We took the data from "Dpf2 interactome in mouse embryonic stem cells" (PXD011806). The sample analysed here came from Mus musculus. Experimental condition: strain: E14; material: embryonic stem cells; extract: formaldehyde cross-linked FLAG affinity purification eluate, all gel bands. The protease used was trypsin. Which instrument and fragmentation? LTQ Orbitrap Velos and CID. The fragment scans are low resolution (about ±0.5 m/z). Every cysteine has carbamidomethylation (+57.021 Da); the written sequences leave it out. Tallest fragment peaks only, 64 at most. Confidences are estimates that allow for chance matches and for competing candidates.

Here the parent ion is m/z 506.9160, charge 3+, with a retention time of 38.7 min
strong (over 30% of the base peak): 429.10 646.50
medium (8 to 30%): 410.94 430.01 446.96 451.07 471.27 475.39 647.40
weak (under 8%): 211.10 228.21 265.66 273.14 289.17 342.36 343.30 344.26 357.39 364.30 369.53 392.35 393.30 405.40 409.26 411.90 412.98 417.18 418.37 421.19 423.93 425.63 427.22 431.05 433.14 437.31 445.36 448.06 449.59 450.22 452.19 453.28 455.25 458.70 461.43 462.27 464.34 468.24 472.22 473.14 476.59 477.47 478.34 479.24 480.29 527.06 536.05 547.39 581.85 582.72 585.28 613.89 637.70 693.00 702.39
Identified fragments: no ion series assigned
Likeliest peptide: unidentified